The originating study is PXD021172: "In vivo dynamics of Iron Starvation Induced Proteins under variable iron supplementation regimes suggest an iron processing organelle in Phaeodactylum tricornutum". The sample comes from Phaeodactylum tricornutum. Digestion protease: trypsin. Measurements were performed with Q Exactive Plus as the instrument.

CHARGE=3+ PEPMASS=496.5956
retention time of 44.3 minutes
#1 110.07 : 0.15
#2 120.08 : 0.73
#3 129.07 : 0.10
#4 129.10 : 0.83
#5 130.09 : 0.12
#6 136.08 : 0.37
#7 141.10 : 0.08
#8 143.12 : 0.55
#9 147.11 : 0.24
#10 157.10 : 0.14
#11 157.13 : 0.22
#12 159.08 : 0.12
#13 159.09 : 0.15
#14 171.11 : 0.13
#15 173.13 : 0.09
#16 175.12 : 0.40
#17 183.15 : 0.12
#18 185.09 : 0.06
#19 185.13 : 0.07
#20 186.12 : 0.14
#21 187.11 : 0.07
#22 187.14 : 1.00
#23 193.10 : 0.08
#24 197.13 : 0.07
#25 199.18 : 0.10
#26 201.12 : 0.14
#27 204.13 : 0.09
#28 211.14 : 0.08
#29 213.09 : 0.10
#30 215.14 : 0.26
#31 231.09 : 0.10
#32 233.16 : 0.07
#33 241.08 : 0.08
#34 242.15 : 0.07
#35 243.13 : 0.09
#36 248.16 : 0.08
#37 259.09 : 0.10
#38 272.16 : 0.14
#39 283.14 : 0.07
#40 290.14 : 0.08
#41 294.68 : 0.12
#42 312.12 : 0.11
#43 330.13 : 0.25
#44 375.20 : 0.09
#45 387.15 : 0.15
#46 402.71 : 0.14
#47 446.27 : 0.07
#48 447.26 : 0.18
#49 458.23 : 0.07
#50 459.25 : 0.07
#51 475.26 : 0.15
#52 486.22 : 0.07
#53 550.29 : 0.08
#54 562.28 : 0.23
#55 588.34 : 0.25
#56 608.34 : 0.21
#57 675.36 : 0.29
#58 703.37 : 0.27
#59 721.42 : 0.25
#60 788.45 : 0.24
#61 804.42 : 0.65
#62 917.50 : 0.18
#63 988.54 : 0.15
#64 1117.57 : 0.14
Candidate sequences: {"AGIEEAITDLK[Carbamidomethyl]DR": "likely", "AGIEEAITDLKD[Carbamidomethyl]R": "long shot"}
Too few site-determining ions to place the modification firmly.
Protein's organism: Phaeodactylum tricornutum
Observed mass: 1486.765 Da
Identified fragments under the best match: 804.42 is y6, 175.12 is y1, 703.37 is y5, 588.34 is y4, 330.13 is int(EEA), 917.50 is y7, 475.26 is y3, 988.54 is y8, 402.71 is y6^2, 1117.57 is y9, 294.68 is y4^2, 312.12 is int(EEA-18), 129.07 is b2, 290.14 is y2, 550.29 is y9-18^2, 459.25 is y7^2, 242.15 is b3